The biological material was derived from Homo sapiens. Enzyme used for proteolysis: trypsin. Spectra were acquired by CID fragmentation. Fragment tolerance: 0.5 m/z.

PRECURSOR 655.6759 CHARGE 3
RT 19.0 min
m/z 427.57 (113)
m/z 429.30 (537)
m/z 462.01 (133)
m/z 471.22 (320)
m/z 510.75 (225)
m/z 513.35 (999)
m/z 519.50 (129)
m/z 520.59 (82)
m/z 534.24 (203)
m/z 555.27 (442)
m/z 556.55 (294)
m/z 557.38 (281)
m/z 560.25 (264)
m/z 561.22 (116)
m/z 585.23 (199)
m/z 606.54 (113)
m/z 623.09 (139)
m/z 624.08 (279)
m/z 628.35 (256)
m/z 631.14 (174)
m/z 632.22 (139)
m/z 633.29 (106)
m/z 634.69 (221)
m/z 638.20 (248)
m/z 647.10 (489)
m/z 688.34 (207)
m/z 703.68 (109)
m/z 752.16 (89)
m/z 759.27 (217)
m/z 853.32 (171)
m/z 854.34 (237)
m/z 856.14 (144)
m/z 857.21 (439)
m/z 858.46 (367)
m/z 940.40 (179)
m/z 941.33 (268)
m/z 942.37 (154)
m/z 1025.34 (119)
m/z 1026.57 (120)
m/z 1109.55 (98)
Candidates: {"[TMT6plex]-TQTPPVSPAPQ[Deamidated]PTEER": "tentative", "[TMT6plex]-TQ[Deamidated]TPPVSPAPQPTEER": "doubtful"}
The site of the modification is ambiguous.
Interpreted peaks (first sequence):
- y7++, 429.30
- y9++, 513.35
- b8++, 519.50
- y4, 534.24
- b9++, 555.27
- y10++, 556.55
- b3, 560.25
- b3 isotope, 561.22
- y11++, 606.54
- y5, 631.14
- y13++, 703.68
- b6, 853.32
- y7, 857.21
- b7, 940.40
- y9, 1025.34